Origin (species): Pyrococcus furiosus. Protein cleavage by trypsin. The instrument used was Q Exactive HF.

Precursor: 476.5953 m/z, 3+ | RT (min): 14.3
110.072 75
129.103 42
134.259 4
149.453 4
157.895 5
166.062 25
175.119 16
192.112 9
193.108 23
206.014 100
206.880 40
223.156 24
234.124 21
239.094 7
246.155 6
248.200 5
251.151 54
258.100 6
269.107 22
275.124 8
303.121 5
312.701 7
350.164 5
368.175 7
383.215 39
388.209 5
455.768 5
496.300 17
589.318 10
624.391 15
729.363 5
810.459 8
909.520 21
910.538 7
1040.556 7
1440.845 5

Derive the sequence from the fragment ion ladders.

Precursor (3+) at m/z 476.5953: neutral mass 1426.764 Da.

y series, C-terminal residue first, counted from water plus a proton (19.018):
y1 175.119: +156.101 = R
y2 246.155: +71.036 = A
y3 383.215: +137.060 = H
y4 496.300: +113.085 = L/I
y5 624.391: +128.091 = K
y? 810.459: +186.068 = maybe W, or A + D, or E + G; order not shown
y? 909.520: +99.061 = V
y? 1040.556: +131.036 = M
Last y ion to whole peptide (MH+): 387.22 = residues left unassigned

b ladder, starting at 1.007 for a proton, read from the N-terminus:
b2 251.151: +250.144 = maybe H + L/I; order not shown
b3 388.209: +137.058 = H

Result: {250.144}HMV{186.068}KLHAR, incomplete where a mass is shown. Leu and Ile weigh the same, so both are written L.

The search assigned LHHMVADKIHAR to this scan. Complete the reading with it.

- LH: calculated 250.143, observed 250.144
- AD: calculated 186.064, observed 186.068
Whole peptide: calculated 1426.762 Da, measured 1426.764.

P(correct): 0.99
Explained peaks:
| m/z | ion |
|---|---|
| 175.12 | y1 +R |
| 246.16 | y2 +A |
| 383.22 | y3 +H |
| 192.11 | y3^2 |
| 496.30 | y4 +I |
| 624.39 | y5 +K |
| 312.70 | y5^2 |
| 810.46 | y7 +AD |
| 909.52 | y8 +V |
| 1040.56 | y9 +M |
| 589.32 | y10^2 +H |
| 251.15 | b2 +LH |
| 388.21 | b3 +H |
| 223.16 | a2 |
| 269.11 | int. HM |
| 275.12 | int. HH |
| 368.18 | int. HMV |
| 110.07 | immonium H |